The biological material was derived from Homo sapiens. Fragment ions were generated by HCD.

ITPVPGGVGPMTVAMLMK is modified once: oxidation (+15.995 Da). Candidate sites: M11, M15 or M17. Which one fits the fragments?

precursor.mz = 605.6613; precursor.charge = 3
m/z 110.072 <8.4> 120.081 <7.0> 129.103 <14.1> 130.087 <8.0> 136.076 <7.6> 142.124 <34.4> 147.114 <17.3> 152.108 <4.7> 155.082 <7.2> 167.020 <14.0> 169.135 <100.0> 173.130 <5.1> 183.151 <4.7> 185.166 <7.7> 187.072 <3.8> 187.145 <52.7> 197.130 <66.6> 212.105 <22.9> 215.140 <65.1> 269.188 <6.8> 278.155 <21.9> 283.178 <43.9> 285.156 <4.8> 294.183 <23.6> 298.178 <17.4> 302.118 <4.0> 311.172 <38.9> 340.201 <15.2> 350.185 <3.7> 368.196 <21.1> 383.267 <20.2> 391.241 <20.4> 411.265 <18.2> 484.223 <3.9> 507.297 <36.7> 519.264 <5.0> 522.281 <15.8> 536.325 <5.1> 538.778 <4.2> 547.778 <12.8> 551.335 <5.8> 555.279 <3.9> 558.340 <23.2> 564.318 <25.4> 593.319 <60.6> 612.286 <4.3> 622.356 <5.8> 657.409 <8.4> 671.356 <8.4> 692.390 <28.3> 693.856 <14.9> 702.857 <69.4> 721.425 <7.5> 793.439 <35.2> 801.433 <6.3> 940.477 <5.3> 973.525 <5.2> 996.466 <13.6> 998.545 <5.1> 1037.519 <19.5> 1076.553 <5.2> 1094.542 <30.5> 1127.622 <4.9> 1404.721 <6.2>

The site is M11, that is, ITPVPGGVGPM(ox)TVAMLMK. Ion(s) y5 at 593.319, y6 at 692.390 and y7 at 793.439: match for M11, no match for M15. y5 at 593.319, y6 at 692.390 and y7 at 793.439 can be explained by M11 but not by M17.

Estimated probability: 99%
Assignments: 129.103 = y1-H2O; 130.087 = y1-NH3; 147.114 = y1; 155.082 = internal PG; 187.145 = a2; 197.130 = b2-H2O; 212.105 = internal PGG; 215.140 = b2; 278.155 = y2; 294.183 = b3-H2O; 298.178 = internal TPV; 302.118 = internal GPM(ox); 311.172 = internal VPGG; 368.196 = internal PGGVG; 383.267 = a4; 391.241 = y3; 411.265 = b4; 507.297 = internal PVPGGV; 519.264 = y9++; 522.281 = y4; 538.778 = y10-H2O++; 547.778 = y10++; 593.319 = y5; 622.356 = b7; 692.390 = y6; 693.856 = y14-H2O++; 702.857 = y14++; 721.425 = b8; 793.439 = y7; 940.477 = y8; 973.525 = y9-CH4SO; 1037.519 = y9; 1076.553 = y10-H2O; 1094.542 = y10; 1404.721 = y14